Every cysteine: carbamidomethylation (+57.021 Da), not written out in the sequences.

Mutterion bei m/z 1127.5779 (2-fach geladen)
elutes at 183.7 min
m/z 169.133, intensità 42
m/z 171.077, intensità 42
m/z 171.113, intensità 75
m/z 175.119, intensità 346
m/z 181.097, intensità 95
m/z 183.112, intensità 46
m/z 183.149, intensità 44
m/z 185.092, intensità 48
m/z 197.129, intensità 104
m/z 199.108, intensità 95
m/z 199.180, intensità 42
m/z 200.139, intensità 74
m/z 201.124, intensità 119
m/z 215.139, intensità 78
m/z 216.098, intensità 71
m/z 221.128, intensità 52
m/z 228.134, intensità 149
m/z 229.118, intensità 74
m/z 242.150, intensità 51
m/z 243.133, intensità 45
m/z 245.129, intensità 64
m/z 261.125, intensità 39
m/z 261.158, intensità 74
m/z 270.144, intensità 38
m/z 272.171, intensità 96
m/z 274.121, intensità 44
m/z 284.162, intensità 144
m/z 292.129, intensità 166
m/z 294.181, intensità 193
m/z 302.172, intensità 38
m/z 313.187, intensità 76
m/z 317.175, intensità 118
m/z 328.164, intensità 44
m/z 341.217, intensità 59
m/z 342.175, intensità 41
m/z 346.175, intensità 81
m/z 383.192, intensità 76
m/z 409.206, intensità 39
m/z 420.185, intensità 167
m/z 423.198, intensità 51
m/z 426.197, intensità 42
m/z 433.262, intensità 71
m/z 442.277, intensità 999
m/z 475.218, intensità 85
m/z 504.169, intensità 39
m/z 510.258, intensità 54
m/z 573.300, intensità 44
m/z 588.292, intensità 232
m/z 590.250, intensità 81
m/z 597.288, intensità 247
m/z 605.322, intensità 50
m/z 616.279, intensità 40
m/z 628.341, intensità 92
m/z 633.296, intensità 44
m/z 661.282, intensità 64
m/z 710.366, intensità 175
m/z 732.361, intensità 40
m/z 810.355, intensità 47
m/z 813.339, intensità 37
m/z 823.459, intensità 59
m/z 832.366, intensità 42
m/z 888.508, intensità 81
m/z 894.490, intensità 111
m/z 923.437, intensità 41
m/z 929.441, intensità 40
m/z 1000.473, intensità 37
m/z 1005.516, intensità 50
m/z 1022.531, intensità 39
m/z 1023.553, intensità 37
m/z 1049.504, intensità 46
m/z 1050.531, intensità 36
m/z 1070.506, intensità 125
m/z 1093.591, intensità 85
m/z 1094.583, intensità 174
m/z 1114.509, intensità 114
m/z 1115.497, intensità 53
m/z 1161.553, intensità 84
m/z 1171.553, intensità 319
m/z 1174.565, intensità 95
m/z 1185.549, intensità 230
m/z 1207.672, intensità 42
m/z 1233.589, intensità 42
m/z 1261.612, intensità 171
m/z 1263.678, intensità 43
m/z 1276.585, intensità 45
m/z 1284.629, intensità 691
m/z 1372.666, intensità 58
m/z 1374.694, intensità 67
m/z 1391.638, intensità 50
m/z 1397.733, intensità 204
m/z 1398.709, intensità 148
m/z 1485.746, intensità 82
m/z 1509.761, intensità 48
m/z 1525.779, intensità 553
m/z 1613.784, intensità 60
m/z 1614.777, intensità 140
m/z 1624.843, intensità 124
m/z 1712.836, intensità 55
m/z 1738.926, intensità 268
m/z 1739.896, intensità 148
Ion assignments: {"y2 +FK": 294.181, "y3 +D": 409.206, "y4 +T": 510.258, "y5 +S": 597.288, "y6 +I": 710.366, "y7 +I": 823.459, "y8 +A": 894.490, "y9 +Q": 1022.531, "y10 +A": 1093.591, "b2 +KA": 200.139, "y9-NH3": 1005.516, "b2-NH3": 183.112, "b9-H2O": 929.441}
Sequence: KAPTFEDASTIAQAIISTDFK - 0.90
Modifications: none | Formula: C101H160N24O34 | Theoretical neutral mass: 2253.1529 Da | Error: -5.2 ppm | Bond coverage: 10 of 20 | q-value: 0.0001 | Protein: F-ATPase gamma subunit (G4LVB6) | Position in protein: 154-174 | Taxon: Schistosoma mansoni | Measured neutral mass: 2253.141 Da | Stretches of unproven order: K1-A2, P3-I11, F20-K21

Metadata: Species sampled: Schistosoma mansoni. Conditions of this sample: material: male head; time: adult, 45 days after mouse infection; sex: male. Enzyme used for proteolysis: trypsin.